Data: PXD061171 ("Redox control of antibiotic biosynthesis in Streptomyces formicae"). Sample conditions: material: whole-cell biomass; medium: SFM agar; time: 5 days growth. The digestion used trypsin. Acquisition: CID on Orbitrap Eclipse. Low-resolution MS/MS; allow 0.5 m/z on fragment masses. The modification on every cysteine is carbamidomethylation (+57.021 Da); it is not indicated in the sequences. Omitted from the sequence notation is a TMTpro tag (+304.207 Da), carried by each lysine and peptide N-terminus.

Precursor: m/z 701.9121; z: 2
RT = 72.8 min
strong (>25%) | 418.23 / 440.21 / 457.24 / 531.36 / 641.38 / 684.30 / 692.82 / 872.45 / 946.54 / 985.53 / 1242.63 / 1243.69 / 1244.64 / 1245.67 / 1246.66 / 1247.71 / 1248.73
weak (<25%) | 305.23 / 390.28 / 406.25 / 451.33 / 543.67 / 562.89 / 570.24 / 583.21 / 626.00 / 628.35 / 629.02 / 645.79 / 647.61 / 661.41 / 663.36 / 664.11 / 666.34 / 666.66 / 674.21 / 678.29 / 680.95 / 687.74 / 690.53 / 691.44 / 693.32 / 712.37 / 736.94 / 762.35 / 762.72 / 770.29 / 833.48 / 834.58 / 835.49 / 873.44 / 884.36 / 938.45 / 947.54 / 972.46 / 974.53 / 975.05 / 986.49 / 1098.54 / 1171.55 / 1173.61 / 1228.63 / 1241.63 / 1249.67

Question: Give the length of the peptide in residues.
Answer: 10 residues.

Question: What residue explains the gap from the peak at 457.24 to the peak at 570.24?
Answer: A difference of 113.00 is observed; it matches leucine or isoleucine (L/I), residue mass 113.08.

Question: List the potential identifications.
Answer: LLCAALPGQR [confident, 99%]

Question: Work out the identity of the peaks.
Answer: 390.28 (a1), 418.23 (b1), 440.21 (y4-NH3), 457.24 (y4), 531.36 (b2), 570.24 (y5), 641.38 (y6), 663.36 (a3), 691.44 (b3), 692.82 (prec-H2O 2+), 712.37 (y7), 762.35 (b4), 833.48 (b5), 834.58 (b5 isotope), 872.45 (y8), 873.44 (y8 isotope), 946.54 (b6), 947.54 (b6 isotope), 985.53 (y9), 986.49 (y9 isotope), 1228.63 (b9)

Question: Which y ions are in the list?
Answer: y4, y5, y6, y7, y8 and y9.

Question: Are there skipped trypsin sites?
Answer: There are none.

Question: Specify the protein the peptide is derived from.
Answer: Uncharacterized protein (KY5_6286, A0A291QIJ6), residues 86 to 95.

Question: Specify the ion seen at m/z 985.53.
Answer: m/z: 985.53 | Ion: y9 | Description: the last 9 residues (LCAALPGQR), charge 1+